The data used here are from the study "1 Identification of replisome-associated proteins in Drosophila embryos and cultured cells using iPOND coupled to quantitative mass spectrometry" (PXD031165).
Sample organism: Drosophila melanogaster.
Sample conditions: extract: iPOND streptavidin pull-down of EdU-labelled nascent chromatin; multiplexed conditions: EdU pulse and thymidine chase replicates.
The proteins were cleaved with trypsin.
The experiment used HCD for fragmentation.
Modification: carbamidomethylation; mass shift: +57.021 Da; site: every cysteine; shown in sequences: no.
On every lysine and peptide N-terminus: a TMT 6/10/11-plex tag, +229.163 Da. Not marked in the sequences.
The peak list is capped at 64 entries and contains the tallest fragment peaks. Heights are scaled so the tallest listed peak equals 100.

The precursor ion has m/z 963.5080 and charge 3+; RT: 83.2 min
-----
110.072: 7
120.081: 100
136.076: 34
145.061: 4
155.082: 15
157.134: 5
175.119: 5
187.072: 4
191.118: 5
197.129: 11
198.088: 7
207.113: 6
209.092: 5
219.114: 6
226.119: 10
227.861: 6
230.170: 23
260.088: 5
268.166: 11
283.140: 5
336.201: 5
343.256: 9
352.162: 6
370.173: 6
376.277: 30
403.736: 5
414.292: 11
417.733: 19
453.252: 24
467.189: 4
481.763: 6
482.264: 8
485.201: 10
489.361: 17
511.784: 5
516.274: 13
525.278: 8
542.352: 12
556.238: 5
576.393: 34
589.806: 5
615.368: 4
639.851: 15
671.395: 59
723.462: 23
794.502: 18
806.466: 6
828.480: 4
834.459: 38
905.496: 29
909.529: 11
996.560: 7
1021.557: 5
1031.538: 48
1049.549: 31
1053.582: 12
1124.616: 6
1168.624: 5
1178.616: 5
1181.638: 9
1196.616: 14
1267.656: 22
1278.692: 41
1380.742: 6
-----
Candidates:
1. LAQEYAGSFALTEPGAGSDAFSLK: 99%
Mods: only the fixed ones; Chemical formula: C125[13C]8H204N28[15N]2O41; Calculated mass: 2887.5009 Da; Mass error: +0.4 ppm; Share of listed intensity explained: 80%; Backbone bonds with an ion: 21 of 23; Order taken from the database: G7-S8, T12-E13
Interpreted peaks: immonium F = 120.081; immonium Y = 136.076; int GS = 145.061; int PG = 155.082; int DA = 187.072; int FA-CO = 191.118; int FA = 219.114; int PGA = 226.119; intact tag = 230.170; int GSD = 260.088; int PGAG = 283.140; b1 = 343.256; int PGAGS = 370.173; y1 = 376.277; b2 = 414.292; int PGAGSD = 485.201; y2 = 489.361; b3 = 542.352; y3 = 576.393; y11++ = 639.851; b4 = 671.395; y4 = 723.462; y5 = 794.502; a5 = 806.466; b5 = 834.459; b6 = 905.496; y6 = 909.529; y7 = 996.560; a8 = 1021.557; b8-H2O = 1031.538; b8 = 1049.549; y8 = 1053.582; y9 = 1124.616; a9 = 1168.624; b9-H2O = 1178.616; y10 = 1181.638; b9 = 1196.616; b10 = 1267.656; y11 = 1278.692; b11 = 1380.742